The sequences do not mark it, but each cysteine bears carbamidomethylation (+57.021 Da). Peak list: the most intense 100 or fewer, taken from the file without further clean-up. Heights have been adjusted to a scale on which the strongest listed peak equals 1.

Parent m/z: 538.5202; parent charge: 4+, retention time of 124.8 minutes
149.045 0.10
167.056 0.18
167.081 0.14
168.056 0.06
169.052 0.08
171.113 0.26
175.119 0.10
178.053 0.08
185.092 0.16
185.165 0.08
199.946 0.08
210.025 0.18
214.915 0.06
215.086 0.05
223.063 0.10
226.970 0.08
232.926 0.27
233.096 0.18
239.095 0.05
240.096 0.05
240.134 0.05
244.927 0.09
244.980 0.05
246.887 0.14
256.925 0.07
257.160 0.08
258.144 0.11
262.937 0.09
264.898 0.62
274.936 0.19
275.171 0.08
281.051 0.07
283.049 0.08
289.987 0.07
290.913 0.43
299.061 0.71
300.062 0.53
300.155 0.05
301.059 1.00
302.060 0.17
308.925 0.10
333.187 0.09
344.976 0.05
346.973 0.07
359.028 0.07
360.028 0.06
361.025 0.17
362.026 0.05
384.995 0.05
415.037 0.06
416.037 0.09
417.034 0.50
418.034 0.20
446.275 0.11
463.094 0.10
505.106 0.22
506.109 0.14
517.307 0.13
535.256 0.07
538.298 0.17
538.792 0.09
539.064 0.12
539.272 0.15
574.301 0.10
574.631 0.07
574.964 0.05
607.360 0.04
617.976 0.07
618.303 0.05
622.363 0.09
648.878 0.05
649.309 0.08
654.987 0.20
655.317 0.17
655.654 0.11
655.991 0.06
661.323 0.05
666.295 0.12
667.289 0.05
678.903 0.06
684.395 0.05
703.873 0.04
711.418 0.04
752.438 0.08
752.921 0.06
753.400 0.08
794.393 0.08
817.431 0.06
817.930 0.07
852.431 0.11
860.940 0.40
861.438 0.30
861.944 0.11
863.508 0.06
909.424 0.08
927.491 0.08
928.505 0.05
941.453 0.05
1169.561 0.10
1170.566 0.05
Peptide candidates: {"GIEMSEVRLNLDKMMEQK": "90%"}
Chemical formula: C89H155N25O30S3; Error: -0.8 ppm; Matched intensity: 17%; Bonds covered: 9 of 17; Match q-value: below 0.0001; Source protein: Dihydrolipoyl dehydrogenase, mitochondrial (DLD, P09622); Protein's organism: Homo sapiens; Residues whose order the peaks leave open: G1-I2, E6-L11, M15-E16, Q17-K18
Fragment ions: y2 at 275.171, y4 at 535.256, y5 at 666.295, y6 at 794.393, y7 at 909.424, y13^2+ at 817.431, y14^2+ at 860.940, y14^3+ at 574.301, y15^3+ at 617.976, b2 at 171.113, b3 at 300.155, y2-H2O at 257.160, y2-NH3 at 258.144, y14-NH3^2+ at 852.431, y14^3+ iso1 at 574.631, y14^3+ iso2 at 574.964, y13^2+ iso1 at 817.930, y14^2+ iso1 at 861.438, y14^2+ iso2 at 861.944

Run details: The study covers Homo sapiens and Mus musculus. Proteins were proteolysed with trypsin. The peptides were measured on Q Exactive.